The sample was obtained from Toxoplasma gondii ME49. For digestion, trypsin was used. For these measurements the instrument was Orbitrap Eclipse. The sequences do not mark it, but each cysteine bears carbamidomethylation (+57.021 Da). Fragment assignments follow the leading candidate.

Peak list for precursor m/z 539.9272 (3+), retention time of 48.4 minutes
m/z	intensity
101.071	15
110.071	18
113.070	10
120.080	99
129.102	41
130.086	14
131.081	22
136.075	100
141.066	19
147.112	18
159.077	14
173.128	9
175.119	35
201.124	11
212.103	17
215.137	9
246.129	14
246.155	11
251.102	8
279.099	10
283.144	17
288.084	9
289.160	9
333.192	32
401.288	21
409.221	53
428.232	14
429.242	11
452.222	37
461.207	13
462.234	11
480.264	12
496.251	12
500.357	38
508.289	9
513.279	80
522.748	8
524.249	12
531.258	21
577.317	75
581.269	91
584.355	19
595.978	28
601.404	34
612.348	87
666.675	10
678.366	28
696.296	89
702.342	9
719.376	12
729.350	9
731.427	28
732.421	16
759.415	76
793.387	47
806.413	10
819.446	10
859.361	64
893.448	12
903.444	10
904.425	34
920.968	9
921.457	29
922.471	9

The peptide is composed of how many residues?
The peptide is 13 residues long.

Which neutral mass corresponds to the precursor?
Neutral mass = 3 × (m/z − 1.00728) = 1616.760 Da.

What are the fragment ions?
- Y immonium, 136.075
- F immonium, 120.080
- y5, 581.269
- y6, 696.296
- b5, 612.348
- b4, 513.279
- b6, 759.415
- y7, 859.361
- y3, 409.221
- y1, 175.119
- a5, 584.355
- a1, 101.071
- y4, 524.249
- b4-NH3, 496.251
- y2, 246.155
- YD internal, 279.099
- DGD internal, 288.084
- YD-CO internal, 251.102

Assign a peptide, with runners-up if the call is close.
QRVEVFYDGDYAR
Assignment confidence: 99%
Next best: -